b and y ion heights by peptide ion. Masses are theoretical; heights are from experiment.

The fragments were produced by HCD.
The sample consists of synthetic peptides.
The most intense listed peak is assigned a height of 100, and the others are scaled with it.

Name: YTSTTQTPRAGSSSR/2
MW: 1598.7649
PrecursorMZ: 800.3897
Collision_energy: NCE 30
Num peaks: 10
175.119 100 y(1)
265.118 24 b(2)
409.217 28 y(8) 2+
493.237 24 y(5)
564.274 26 y(6)
624.818 34 y(12) 2+
668.334 64 y(13) 2+
783.352 71 b(7)
817.427 24 y(8)
1425.661 47 b(14)

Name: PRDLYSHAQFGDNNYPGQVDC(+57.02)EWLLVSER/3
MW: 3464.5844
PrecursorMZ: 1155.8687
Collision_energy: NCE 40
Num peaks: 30
175.119 100 y(1)
254.161 30 b(2)
304.162 18 y(2)
369.188 46 b(3)
391.194 79 y(3)
435.217 85 b(7) 2+
470.735 72 b(8) 2+
482.272 19 b(4)
490.262 57 y(4)
534.765 84 b(9) 2+
603.346 72 y(5)
608.299 24 b(10) 2+
645.336 49 b(5)
694.323 23 b(12) 2+
716.430 41 y(6)
732.367 78 b(6)
751.345 20 b(13) 2+
808.366 28 b(14) 2+
869.426 65 b(7)
902.509 71 y(7)
940.464 63 b(8)
1031.552 21 y(8)
1068.522 53 b(9)
1191.583 90 y(9)
1215.591 14 b(10)
1306.610 75 y(10)
1387.639 33 b(12)
1405.678 44 y(11)
1590.758 28 y(13)
1687.811 90 y(14)

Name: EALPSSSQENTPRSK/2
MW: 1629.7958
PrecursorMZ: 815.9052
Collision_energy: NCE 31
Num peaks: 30
147.113 1 y(1)
201.087 22 b(2)
234.145 1 y(2)
314.171 4 b(3)
390.246 1 y(3)
411.224 1 b(4)
480.249 1 y(8) 2+
487.299 12 y(4)
498.256 1 b(5)
523.765 1 y(9) 2+
567.281 3 y(10) 2+
585.288 1 b(6)
588.346 4 y(5)
610.797 4 y(11) 2+
659.323 100 y(12) 2+
672.320 1 b(7)
702.389 6 y(6)
715.865 16 y(13) 2+
751.384 1 y(14) 2+
800.378 1 b(8)
831.432 5 y(7)
929.421 1 b(9)
959.490 4 y(8)
1043.464 1 b(10)
1046.522 7 y(9)
1133.555 6 y(10)
1144.512 1 b(11)
1220.587 8 y(11)
1317.639 38 y(12)
1430.723 1 y(13)

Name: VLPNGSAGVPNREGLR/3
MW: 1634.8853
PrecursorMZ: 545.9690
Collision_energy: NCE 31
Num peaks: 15
175.119 6 y(1)
213.160 13 b(2)
288.203 1 y(2)
345.224 3 y(3)
421.236 6 y(7) 2+
474.267 1 y(4)
499.281 9 y(9) 2+
534.799 13 y(10) 2+
578.315 7 y(11) 2+
606.826 40 y(12) 2+
646.341 7 b(13) 2+
663.847 52 y(13) 2+
712.374 100 y(14) 2+
768.916 1 y(15) 2+
841.464 1 y(7)

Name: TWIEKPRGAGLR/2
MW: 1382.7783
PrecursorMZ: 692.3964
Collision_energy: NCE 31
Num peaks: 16
175.119 63 y(1)
288.134 72 b(2)
363.722 4 y(7) 2+
401.218 13 b(3)
416.262 3 y(4)
427.770 100 y(8) 2+
473.283 20 y(5)
492.291 9 y(9) 2+
530.261 8 b(4)
548.833 18 y(10) 2+
641.873 11 y(11) 2+
726.437 16 y(7)
911.510 5 b(7)
968.531 2 b(8)
1096.659 6 y(10)
1209.674 23 b(11)

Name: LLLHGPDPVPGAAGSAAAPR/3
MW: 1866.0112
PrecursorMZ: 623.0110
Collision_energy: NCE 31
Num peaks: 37
172.108 2 y(3) 2+
175.119 2 y(1)
227.175 3 b(2)
243.145 1 y(5) 2+
272.172 7 y(2)
286.661 1 y(6) 2+
315.172 1 y(7) 2+
343.209 8 y(3)
373.713 4 b(7) 2+
414.246 17 y(4)
414.720 1 y(10) 2+
422.240 10 b(8) 2+
463.246 100 y(11) 2+
471.774 2 b(9) 2+
477.318 11 b(4)
485.283 15 y(5)
512.780 1 y(12) 2+
534.340 8 b(5)
548.811 1 b(11) 2+
572.315 17 y(6)
584.330 1 b(12) 2+
619.848 1 b(13) 2+
629.337 60 y(7)
691.875 1 b(15) 2+
700.374 34 y(8)
746.420 40 b(7)
764.387 1 y(17) 2+
771.411 17 y(9)
820.929 1 y(18) 2+
828.432 39 y(10)
843.472 16 b(8)
925.485 73 y(11)
942.541 63 b(9)
1024.553 1 y(12)
1096.615 1 b(11)
1167.652 2 b(12)
1238.689 1 b(13)

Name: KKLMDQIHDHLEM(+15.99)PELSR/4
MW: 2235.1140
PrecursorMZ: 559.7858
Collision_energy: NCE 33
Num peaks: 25
129.102 82 b(2) 2+
175.119 64 y(1)
257.197 6 b(2)
262.151 10 y(2)
301.169 51 y(5) 2+
370.281 3 b(3)
374.687 2 y(6) 2+
375.235 34 y(3)
416.217 3 b(10) 3+
453.912 2 b(11) 3+
496.926 14 b(12) 3+
497.779 1 b(8) 2+
504.278 25 y(4)
545.938 8 b(13) 3+
555.292 7 b(9) 2+
564.279 1 y(9) 2+
579.274 1 y(14) 3+
601.330 100 y(5)
623.822 18 b(10) 2+
680.364 9 b(11) 2+
744.885 10 b(12) 2+
748.366 5 y(6)
810.894 2 y(13) 2+
818.403 6 b(13) 2+
933.927 2 y(15) 2+

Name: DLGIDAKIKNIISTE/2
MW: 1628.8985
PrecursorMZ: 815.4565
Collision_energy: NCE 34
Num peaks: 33
148.060 20 y(1)
229.118 50 b(2)
249.108 33 y(2)
286.140 100 b(3)
336.140 11 y(3)
399.224 12 b(4)
449.224 3 y(4)
477.785 2 b(9) 2+
514.251 6 b(5)
523.316 1 y(9) 2+
534.806 11 b(10) 2+
558.835 1 y(10) 2+
585.288 8 b(6)
591.348 7 b(11) 2+
616.348 1 y(11) 2+
647.890 1 b(12) 2+
672.890 1 y(12) 2+
691.406 2 b(13) 2+
701.401 3 y(13) 2+
713.383 4 b(7)
741.930 1 b(14) 2+
757.943 1 y(14) 2+
804.446 7 y(7)
826.467 14 b(8)
917.530 4 y(8)
954.562 6 b(9)
1045.625 3 y(9)
1068.605 5 b(10)
1116.662 3 y(10)
1181.689 8 b(11)
1231.689 7 y(11)
1294.773 4 b(12)
1401.795 1 y(13)

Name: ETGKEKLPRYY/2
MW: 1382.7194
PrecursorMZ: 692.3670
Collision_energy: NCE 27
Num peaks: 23
182.081 1 y(1)
231.098 4 b(2)
288.119 2 b(3)
345.145 3 y(2)
416.214 9 b(4)
420.242 1 y(6) 2+
484.764 1 y(7) 2+
501.246 4 y(3)
520.298 10 b(9) 2+
545.257 18 b(5)
548.811 16 y(8) 2+
577.322 53 y(9) 2+
598.298 100 y(4)
601.830 20 b(10) 2+
627.846 56 y(10) 2+
673.352 8 b(6)
711.382 54 y(5)
786.436 14 b(7)
839.477 46 y(6)
883.488 1 b(8)
968.520 47 y(7)
1096.615 2 y(8)
1153.636 8 y(9)

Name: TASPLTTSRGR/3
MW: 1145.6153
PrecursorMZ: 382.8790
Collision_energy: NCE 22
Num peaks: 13
173.092 17 b(2)
175.119 1 y(1)
260.124 3 b(3)
288.664 1 y(5) 2+
339.188 2 y(6) 2+
395.730 5 y(7) 2+
444.257 39 y(8) 2+
458.248 1 b(9) 2+
470.261 1 b(5)
487.773 100 y(9) 2+
523.291 16 y(10) 2+
677.369 1 y(6)
790.453 1 y(7)